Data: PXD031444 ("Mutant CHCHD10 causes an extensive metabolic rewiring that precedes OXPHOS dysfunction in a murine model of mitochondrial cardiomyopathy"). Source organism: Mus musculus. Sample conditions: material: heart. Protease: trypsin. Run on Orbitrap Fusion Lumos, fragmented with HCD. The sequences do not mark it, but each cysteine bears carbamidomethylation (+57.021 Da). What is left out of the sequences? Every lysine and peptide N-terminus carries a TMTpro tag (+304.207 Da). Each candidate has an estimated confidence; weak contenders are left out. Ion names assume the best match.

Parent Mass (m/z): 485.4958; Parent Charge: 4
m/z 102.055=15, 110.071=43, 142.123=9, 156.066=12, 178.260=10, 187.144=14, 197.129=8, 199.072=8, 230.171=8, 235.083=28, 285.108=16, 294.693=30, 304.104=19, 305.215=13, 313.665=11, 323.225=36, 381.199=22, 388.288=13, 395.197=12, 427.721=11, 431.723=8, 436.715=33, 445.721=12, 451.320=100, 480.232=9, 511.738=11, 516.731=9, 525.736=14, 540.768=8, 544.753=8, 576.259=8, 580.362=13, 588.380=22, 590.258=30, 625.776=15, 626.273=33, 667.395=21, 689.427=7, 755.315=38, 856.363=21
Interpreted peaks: y1 at 451.320; y2 at 588.380; y2++ at 294.693; y3 at 689.427; b3++ at 313.665; b4++ at 395.197; b5++ at 445.721; b6++ at 525.736; b7++ at 590.258; b8++ at 625.776; b5-H2O++ at 436.715; b6-H2O++ at 516.731; Imm-E at 102.055; Imm-H at 110.071; whole tag at 305.215
Top candidate: HN(-nh3)SYTCEATHK [70%]
Observed mass: 1937.954 Da